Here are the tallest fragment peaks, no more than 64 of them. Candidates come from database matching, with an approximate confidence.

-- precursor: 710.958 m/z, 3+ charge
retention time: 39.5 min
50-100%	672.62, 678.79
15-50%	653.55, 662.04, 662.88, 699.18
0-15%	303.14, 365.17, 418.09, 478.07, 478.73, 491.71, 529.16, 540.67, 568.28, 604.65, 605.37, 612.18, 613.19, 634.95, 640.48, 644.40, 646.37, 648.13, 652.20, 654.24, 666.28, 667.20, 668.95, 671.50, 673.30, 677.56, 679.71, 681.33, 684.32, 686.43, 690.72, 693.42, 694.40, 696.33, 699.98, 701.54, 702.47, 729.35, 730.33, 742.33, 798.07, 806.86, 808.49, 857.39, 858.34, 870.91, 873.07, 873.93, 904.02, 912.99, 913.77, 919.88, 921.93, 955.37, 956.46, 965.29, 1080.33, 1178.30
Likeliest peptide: C[+57.0215]QETESNEEQSIS[+79.9663]PEKR
Confidence: 50%
Also possible: C[+57.0215]QETESNEEQS[+79.9663]ISPEKR (30%); C[+57.0215]QETES[+79.9663]NEEQSISPEKR (15%)
Too few site-determining ions to place the modification firmly.
Protein: A-kinase anchor protein 12 (Akap12, Q9WTQ5)
Observed mass: 2129.852 Da
What each peak is, taking the likeliest candidate:
303.14,y2
529.16,y4
696.33,y5
699.18,y11 2+
742.33,y12 2+
806.86,y13 2+
857.39,y14 2+
921.93,y15 2+
418.09,b3
662.04,b11 2+
693.42,y12-H3PO4 2+
808.49,y14-H3PO4 2+
873.07,y15-H3PO4 2+
912.99,y15-H2O 2+
678.79,precursor-H3PO4 3+

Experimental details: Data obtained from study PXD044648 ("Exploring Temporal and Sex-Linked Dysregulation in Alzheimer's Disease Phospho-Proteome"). The sample analysed here came from Mus musculus. Sample conditions: material: hippocampus; time: 9 months of age; extract: TiO2-enriched phosphopeptides. The proteins underwent trypsin digestion. Data were collected with CID fragmentation on LTQ Orbitrap Elite. Fragment masses are of low resolution, good to about 0.5 m/z.